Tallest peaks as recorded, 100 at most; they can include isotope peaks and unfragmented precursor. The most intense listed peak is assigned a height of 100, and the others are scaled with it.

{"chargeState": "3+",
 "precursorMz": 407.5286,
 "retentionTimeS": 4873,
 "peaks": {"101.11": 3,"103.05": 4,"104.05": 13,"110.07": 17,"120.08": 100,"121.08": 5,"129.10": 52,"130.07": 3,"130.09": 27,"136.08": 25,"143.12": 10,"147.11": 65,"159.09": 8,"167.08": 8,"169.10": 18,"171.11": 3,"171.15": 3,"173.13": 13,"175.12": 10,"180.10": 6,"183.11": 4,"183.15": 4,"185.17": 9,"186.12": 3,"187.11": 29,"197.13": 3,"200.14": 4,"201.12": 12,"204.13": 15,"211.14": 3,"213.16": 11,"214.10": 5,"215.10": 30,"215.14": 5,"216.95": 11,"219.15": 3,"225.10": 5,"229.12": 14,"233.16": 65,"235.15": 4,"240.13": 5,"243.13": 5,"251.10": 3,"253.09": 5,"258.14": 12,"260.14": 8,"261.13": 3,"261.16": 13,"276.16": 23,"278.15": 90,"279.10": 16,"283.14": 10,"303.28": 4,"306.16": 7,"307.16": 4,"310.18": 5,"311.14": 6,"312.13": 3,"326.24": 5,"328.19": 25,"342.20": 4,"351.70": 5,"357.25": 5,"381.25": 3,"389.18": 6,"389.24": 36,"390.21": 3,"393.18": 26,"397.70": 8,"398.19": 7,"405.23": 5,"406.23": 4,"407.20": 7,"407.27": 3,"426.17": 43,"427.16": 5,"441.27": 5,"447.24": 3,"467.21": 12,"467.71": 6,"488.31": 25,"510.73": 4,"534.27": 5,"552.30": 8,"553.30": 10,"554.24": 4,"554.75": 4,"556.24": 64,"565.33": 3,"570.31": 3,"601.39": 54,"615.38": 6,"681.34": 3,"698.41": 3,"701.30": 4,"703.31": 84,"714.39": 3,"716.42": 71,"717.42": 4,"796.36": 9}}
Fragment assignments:
147.11	y1 +K
204.13	y2 +G
390.21	y3 +W
447.24	y4 +G
534.27	y5 +S
681.34	y6 +F
796.36	y7 +D
467.21	y8++ +H
510.73	y9++ +S
201.12	b2 +LS
129.10	y1-H2O
130.09	y1-NH3
186.12	y2-H2O
187.11	y2-NH3
183.11	b2-H2O
173.13	a2
312.13	int(SSH)
427.16	int(SSHD)
101.11	K immonium
110.07	H immonium
120.08	F immonium
159.09	W immonium
121.08	F immonium isotope
467.71	y8++ isotope
First choice: LSSHDFSGWGK
Estimated confidence: 99%
PTMs: none; Error: +1.5 ppm; Cleavages seen: 9 of 10; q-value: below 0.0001; Order not fixed by the main ion series: L1-S2

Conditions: Organism(s): Homo sapiens. Recorded for this sample: material: brain tissue; clinical group: control. Peptides were produced with trypsin as the protease. The measurements used Q Exactive HF as the mass spectrometer and HCD for fragmentation.